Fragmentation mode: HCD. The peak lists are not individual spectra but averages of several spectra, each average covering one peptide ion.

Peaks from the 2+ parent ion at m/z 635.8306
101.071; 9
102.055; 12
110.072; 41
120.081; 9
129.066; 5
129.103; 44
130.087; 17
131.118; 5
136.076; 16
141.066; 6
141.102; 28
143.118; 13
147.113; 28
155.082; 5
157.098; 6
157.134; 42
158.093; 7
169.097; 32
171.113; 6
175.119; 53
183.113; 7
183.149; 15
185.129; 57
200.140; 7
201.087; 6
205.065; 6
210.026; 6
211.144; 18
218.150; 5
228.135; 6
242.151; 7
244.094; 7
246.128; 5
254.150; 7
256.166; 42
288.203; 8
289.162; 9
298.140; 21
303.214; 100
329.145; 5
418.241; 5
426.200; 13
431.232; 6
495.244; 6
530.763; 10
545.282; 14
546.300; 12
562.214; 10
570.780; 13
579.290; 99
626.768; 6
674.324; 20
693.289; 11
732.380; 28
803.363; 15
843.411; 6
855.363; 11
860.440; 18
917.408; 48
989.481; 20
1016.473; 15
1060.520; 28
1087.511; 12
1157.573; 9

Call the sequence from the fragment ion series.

At charge 2+, a precursor m/z of 635.8306 gives a neutral mass of 1269.647 Da.

y series from the C-terminal end, starting value H2O + H+ (19.018):
y1 175.119: +156.101 = R
y2 303.214: +128.095 = K
y3 418.241: +115.027 = D
y4 546.300: +128.059 = Q
y5 732.380: +186.080 = W
y6 860.440: +128.060 = Q
y7 989.481: +129.041 = E
y8 1060.520: +71.039 = A
y9 1157.573: +97.053 = P
Step from the last y ion to MH+: 113.08 = L/I

The match is the peptide IPAEQWQDKR. Its calculated mass is 1269.647 Da. Caveat: nothing in these steps tells L from I.

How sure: high
Marked peaks:
101.071 Q immonium
102.055 E immonium
158.093 y1-NH3
175.119 y1
183.149 a2
211.144 b2
298.140 internal-PAE
303.214 y2
329.145 internal-AEQ
418.241 y3
426.200 internal-PAEQ
495.244 y7++
530.763 y8++
546.300 y4
570.780 y9-NH3++
579.290 y9++
732.380 y5
843.411 y6-NH3
860.440 y6
989.481 y7
1060.520 y8
1157.573 y9